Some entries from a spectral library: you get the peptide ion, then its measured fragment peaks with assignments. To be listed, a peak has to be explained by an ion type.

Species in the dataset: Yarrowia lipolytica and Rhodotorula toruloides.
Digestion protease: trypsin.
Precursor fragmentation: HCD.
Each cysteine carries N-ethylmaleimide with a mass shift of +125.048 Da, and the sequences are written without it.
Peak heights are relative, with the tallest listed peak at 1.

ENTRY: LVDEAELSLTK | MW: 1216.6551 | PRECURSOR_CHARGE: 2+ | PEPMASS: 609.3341
m/z | intensità | assegnazione
1005.508 | 1.00 | y9
185.164 | 0.59 | a2
213.159 | 0.22 | b2
761.440 | 0.15 | y7
890.481 | 0.12 | y8
1104.571 | 0.12 | y10
690.402 | 0.08 | y6
561.361 | 0.08 | y5
328.185 | 0.07 | b3
448.275 | 0.07 | y4
987.499 | 0.05 | y9-18
600.328 | 0.04 | precursor-18^2
245.075 | 0.04 | DE internal
147.112 | 0.04 | y1
248.160 | 0.04 | y2
361.243 | 0.03 | y3
872.464 | 0.03 | y8-18
445.155 | 0.03 | DEAE internal
316.115 | 0.02 | DEA internal
129.100 | 0.01 | y1-18
$$$$
Probability correct: 99%